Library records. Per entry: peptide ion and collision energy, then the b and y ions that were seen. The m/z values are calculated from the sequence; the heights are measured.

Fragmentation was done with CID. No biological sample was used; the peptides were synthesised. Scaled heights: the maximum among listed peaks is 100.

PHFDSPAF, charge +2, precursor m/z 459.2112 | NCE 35
#1 166.086, int 43.0 (y1)
#2 235.119, int 4.0 (b2)
#3 237.123, int 3.0 (y2)
#4 334.176, int 22.0 (y3)
#5 341.153, int 18.0 (b6^2+)
#6 376.672, int 26.0 (b7^2+)
#7 382.187, int 2.0 (b3)
#8 421.208, int 6.0 (y4)
#9 497.214, int 5.0 (b4)
#10 536.235, int 2.0 (y5)
#11 584.246, int 21.0 (b5)
#12 681.299, int 4.0 (b6)
#13 683.304, int 2.0 (y6)
#14 752.336, int 100.0 (b7)

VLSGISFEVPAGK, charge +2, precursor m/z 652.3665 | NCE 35
#1 204.134, int 3.0 (y2)
#2 213.160, int 6.0 (b2)
#3 275.171, int 2.0 (y3)
#4 300.192, int 3.0 (b3)
#5 357.213, int 10.0 (b4)
#6 372.224, int 74.0 (y4)
#7 470.297, int 26.0 (b5)
#8 471.293, int 22.0 (y5)
#9 474.263, int 1.0 (y9^2+)
#10 546.290, int 17.0 (y11^2+)
#11 557.329, int 7.0 (b6)
#12 600.335, int 17.0 (y6)
#13 602.832, int 6.0 (y12^2+)
#14 704.398, int 5.0 (b7)
#15 747.404, int 28.0 (y7)
#16 833.440, int 12.0 (b8)
#17 834.436, int 100.0 (y8)
#18 932.509, int 47.0 (b9)
#19 947.520, int 6.0 (y9)
#20 1004.541, int 12.0 (y10)
#21 1029.562, int 1.0 (b10)
#22 1091.573, int 51.0 (y11)
#23 1100.599, int 3.0 (b11)
#24 1157.620, int 2.0 (b12)

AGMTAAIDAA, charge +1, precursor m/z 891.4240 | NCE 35
#1 432.191, int 4.0 (b5)
#2 460.240, int 3.0 (y5)
#3 503.228, int 21.0 (b6)
#4 531.277, int 3.0 (y6)
#5 616.312, int 45.0 (b7)
#6 632.325, int 3.0 (y7)
#7 731.339, int 45.0 (b8)
#8 763.365, int 2.0 (y8)
#9 802.376, int 100.0 (b9)
#10 820.387, int 1.0 (y9)

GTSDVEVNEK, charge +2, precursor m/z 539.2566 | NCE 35
#1 159.076, int 4.5 (b2)
#2 276.155, int 6.8 (y2)
#3 359.193, int 4.5 (y6^2+)
#4 361.135, int 11.4 (b4)
#5 390.198, int 43.2 (y3)
#6 460.204, int 81.8 (b5)
#7 489.267, int 36.4 (y4)
#8 510.746, int 4.5 (y9^2+)
#9 589.246, int 13.6 (b6)
#10 618.309, int 100.0 (y5)
#11 688.315, int 20.5 (b7)
#12 717.378, int 29.5 (y6)
#13 802.358, int 9.1 (b8)
#14 832.405, int 18.2 (y7)
#15 919.437, int 45.5 (y8)
#16 931.400, int 6.8 (b9)

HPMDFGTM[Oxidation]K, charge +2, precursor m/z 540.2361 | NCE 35
#1 235.119, int 30.0 (b2)
#2 294.148, int 1.0 (y2)
#3 452.217, int 1.0 (y4)
#4 471.707, int 100.0 (y8^2+)
#5 481.186, int 18.0 (b4)
#6 599.286, int 30.0 (y5)
#7 714.313, int 10.0 (y6)
#8 786.324, int 2.0 (b7)
#9 845.353, int 38.0 (y7)
#10 933.359, int 5.0 (b8)
#11 942.406, int 37.0 (y8)